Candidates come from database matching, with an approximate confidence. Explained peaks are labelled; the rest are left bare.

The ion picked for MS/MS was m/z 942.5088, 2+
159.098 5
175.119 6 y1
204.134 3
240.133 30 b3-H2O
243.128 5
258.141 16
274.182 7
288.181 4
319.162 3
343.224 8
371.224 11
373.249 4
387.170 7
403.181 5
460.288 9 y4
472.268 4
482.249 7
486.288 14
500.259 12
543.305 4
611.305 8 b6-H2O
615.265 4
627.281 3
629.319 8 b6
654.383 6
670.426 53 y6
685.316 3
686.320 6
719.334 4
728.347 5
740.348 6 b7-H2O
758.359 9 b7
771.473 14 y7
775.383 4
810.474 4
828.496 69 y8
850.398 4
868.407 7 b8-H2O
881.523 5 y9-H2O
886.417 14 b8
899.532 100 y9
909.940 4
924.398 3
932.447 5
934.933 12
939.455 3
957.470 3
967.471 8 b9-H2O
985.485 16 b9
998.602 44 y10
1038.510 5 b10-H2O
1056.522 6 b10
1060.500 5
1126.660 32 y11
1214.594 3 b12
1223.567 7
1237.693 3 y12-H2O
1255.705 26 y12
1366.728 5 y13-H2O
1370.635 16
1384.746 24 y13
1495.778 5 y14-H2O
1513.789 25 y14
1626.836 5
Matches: {"GTVIEEEQVAGTPLSVVR": "firm"}
PTMs: none
Precursor mass error: +1.6 ppm
Bonds covered: 11 of 17
Precursor neutral mass: 1883.003 Da

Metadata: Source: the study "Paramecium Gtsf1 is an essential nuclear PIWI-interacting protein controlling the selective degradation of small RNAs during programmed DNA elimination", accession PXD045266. The sample was obtained from Paramecium triaurelia. Sample conditions: strain: 51; material: whole cells; time: about 1.5 h before onset of autogamy; extract: anti-FLAG immunoprecipitation. Digestion protease: trypsin. Analysis was carried out on LTQ Orbitrap Elite.